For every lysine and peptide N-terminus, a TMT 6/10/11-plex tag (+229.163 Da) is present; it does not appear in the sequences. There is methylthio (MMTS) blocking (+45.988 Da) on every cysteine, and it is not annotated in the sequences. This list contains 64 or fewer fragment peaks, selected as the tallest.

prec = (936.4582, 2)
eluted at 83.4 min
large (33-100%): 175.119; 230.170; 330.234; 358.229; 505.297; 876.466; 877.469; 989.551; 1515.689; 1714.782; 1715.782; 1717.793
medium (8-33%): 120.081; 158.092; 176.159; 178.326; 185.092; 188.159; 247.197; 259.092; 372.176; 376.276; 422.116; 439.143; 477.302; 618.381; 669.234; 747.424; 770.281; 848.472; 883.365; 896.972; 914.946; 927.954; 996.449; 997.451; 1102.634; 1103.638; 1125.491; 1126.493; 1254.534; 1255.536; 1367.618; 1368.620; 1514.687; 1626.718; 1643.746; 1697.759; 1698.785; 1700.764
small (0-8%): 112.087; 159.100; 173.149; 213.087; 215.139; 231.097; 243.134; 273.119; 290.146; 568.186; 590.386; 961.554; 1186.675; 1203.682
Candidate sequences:
#1 QFLEELLTTQ(deam)CDR (confidence 99%)
Formula: C77[13C]4H131N18[15N]O27S2
Precursor mass error: +0.6 ppm
Intensity explained: 62%
Residues whose order the peaks leave open: none
Peaks accounted for:
175.12: y1
290.15: y2
439.14: y3
568.19: y4
669.23: y5
770.28: y6
883.37: y7
996.45: y8
1125.49: y9
1254.53: y10
1367.62: y11
1514.69: y12
358.23: b1
505.30: b2
618.38: b3
747.42: b4
876.47: b5
989.55: b6
1102.63: b7
1203.68: b8
158.09: y1-NH3
273.12: y2-NH3
422.12: y3-NH3
330.23: a1
477.30: a2
590.39: a3
848.47: a5
961.55: a6
213.09: TQ(deam)-H2O internal
215.14: LT internal
231.10: TQ(deam) internal
243.13: LE internal
259.09: EE internal
372.18: LEE internal
112.09: immonium R-NH3
120.08: immonium F
230.17: cleaved tag
877.47: b5 13C
997.45: y8 13C

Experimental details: Species: Mus musculus. Peptides were generated by digestion with trypsin. Instrument used: Orbitrap Fusion Lumos.